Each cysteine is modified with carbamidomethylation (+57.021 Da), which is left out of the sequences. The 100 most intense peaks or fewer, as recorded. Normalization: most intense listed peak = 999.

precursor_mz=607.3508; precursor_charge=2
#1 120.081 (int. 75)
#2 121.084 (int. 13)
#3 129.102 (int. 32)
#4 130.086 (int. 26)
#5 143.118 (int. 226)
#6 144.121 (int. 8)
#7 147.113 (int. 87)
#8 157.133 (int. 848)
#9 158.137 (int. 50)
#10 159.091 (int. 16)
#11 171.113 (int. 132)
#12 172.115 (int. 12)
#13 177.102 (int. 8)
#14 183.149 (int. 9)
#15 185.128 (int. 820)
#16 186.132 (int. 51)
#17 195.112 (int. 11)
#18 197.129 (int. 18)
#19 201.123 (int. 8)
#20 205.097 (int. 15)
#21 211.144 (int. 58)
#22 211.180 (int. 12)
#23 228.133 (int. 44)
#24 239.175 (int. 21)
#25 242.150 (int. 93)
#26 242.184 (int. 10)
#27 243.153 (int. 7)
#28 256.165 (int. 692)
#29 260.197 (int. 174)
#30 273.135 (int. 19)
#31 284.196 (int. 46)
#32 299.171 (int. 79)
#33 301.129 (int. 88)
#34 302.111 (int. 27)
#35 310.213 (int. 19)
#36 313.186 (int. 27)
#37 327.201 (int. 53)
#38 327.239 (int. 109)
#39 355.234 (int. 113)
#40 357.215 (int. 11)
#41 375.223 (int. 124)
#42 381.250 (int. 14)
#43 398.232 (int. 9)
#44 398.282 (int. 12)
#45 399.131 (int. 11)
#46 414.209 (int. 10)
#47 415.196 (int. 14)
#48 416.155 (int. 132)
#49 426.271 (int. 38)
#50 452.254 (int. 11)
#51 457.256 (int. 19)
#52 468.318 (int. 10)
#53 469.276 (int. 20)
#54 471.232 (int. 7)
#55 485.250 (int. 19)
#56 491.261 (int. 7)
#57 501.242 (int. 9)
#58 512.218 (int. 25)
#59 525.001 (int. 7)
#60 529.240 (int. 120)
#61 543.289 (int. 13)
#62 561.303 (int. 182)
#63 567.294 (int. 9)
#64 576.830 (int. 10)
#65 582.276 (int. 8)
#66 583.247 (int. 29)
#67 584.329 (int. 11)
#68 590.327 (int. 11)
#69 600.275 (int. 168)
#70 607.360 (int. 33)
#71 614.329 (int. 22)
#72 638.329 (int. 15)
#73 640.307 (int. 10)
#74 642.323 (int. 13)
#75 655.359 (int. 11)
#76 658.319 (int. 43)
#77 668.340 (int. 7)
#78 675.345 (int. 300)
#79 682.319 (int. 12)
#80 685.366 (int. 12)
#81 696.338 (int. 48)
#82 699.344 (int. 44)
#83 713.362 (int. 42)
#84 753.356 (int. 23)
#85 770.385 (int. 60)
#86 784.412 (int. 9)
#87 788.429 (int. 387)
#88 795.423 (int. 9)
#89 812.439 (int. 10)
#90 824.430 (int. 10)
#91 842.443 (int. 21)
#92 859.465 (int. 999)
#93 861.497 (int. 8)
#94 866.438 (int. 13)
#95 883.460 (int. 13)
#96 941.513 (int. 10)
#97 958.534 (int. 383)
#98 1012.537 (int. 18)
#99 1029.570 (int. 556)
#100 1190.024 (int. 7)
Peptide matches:
- ALAVALNWDIK, probability 50%
- ALAVALNWDLK, probability 50%
Fragment matches (best match): y1 (147.113), y2 (260.197), y3 (375.223), y4 (561.303), y5 (675.345), y6 (788.429), y7 (859.465), y8 (958.534), y9 (1029.570), b2 (185.128), b3 (256.165), b4 (355.234), b5 (426.271), y1-H2O (129.102), y1-NH3 (130.086), y2-H2O (242.184), y3-H2O (357.215), y4-H2O (543.289), y5-NH3 (658.319), y7-NH3 (842.443), y8-NH3 (941.513), y9-NH3 (1012.537), a2 (157.133), a4 (327.239), int. AV-CO (143.118), int. AV (171.113), int. LN (228.133), int. AVA (242.150), int. NW-CO (273.135), int. LAV (284.196), int. ALN (299.171), int. NW (301.129), int. WD (302.111), int. WDI (415.196), int. NWD (416.155), int. ALNW (485.250), int. LNWD (529.240), immonium W (159.091), int. AV-CO iso1 (144.121), a2 iso1 (158.137), int. AV iso1 (172.115), b2 iso1 (186.132), int. AVA iso1 (243.153)

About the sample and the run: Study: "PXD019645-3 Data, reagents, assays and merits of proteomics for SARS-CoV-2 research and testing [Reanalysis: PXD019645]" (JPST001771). Sample conditions: material: cells. Digestion of the proteins employed trypsin. MS/MS acquired on Orbitrap Fusion Lumos.